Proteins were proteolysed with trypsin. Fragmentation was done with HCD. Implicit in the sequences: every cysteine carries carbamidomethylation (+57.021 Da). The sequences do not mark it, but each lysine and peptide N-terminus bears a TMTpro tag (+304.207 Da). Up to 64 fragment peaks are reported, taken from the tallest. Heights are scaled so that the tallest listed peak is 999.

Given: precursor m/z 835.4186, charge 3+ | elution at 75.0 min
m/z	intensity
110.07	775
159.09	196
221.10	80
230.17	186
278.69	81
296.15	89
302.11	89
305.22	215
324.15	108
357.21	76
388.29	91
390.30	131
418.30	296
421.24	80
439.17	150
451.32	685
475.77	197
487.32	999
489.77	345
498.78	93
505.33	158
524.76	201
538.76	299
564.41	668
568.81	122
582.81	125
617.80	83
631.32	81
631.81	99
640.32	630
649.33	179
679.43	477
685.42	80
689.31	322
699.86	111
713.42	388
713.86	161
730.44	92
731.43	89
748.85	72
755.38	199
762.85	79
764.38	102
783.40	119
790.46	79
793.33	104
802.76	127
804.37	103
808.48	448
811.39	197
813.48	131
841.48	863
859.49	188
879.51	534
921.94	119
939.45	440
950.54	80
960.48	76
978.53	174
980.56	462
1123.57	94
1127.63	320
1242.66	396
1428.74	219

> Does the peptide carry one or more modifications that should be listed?
Yes. The peptide carries the following: phosphorylation on S2.

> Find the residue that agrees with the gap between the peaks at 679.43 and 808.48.
The peaks are 129.05 apart, matching glutamate (E) with residue mass 129.04.

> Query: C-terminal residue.
Lysine, i.e. K.

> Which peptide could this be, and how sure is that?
{"IS(+79.97)PEQHWDFTAEDLK": "near certain, 99%"}

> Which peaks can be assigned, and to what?
Imm-H 110.07 | Imm-W 159.09 | internal HW-CO 296.15 | internal WD 302.11 | cleaved tag 305.22 | internal HW 324.15 | a(1)+ 390.30 | b(1)+ 418.30 | internal HWD 439.17 | y(1)+ 451.32 | b(2)-H3PO4+ 487.32 | b(6)-H3PO4++ 489.77 | b(6)++ 538.76 | y(2)+ 564.41 | b(7)-H3PO4++ 582.81 | b(8)-H3PO4++ 640.32 | y(3)+ 679.43 | b(8)++ 689.31 | b(4)-H3PO4+ 713.42 | b(9)-H3PO4++ 713.86 | b(9)++ 762.85 | b(10)-H3PO4++ 764.38 | y(10)++ 783.40 | y(4)-H2O+ 790.46 | internal PEQHWD 793.33 | prec-H3PO4+++ 802.76 | b(10)-H2O++ 804.37 | y(4)+ 808.48 | b(4)+ 811.39 | b(5)-H3PO4+ 841.48 | y(5)+ 879.51 | b(13)-H3PO4++ 921.94 | b(5)+ 939.45 | y(13)++ 960.48 | b(6)-H3PO4+ 978.53 | y(6)+ 980.56 | y(7)+ 1127.63 | y(8)+ 1242.66 | y(9)+ 1428.74

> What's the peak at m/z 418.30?
The signal at m/z 418.30 corresponds to b(1)+, namely the first residue (I), charge 1+.

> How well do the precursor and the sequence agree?
The error is +2.3 ppm, given a calculated m/z of 835.4167.